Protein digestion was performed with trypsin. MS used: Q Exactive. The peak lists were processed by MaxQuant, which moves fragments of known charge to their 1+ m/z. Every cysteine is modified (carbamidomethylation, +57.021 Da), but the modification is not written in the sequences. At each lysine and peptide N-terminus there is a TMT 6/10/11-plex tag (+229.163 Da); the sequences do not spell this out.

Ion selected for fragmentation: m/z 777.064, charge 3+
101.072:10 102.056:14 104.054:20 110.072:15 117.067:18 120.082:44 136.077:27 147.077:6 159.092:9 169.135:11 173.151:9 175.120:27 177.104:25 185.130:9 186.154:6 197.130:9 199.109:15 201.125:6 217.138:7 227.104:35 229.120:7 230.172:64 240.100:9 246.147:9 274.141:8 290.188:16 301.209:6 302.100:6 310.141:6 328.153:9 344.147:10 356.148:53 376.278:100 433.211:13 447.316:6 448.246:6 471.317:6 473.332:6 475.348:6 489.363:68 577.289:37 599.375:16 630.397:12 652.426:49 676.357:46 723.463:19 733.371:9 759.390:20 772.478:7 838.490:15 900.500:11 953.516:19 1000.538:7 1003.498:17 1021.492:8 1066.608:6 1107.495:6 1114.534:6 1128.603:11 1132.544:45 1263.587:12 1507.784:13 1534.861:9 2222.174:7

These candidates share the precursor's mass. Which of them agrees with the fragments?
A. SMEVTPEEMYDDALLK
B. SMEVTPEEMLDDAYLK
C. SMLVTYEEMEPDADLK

The answer is B, SMEVTPEEMLDDAYLK. Matched b and y ions per candidate: 9 for A, 13 for B and 3 for C.

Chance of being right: 99%
Peak labels:
- 102.056: immonium E
- 104.054: immonium M
- 136.077: immonium Y
- 199.109: int(TP)
- 201.125: int(VT)
- 227.104: int(PE)
- 229.120: int(EV)
- 230.172: intact tag
- 302.100: int(DDA)
- 310.141: int(TPE-H2O)
- 328.153: int(TPE)
- 344.147: int(LDD)
- 356.148: int(PEE)
- 376.278: y1
- 448.246: b2
- 489.363: y2
- 577.289: b3
- 652.426: y3
- 676.357: b4
- 723.463: y4
- 759.390: b5-H2O
- 838.490: y5
- 953.516: y6
- 1003.498: b7
- 1066.608: y7
- 1114.534: b8-H2O
- 1132.544: b8
- 1263.587: b9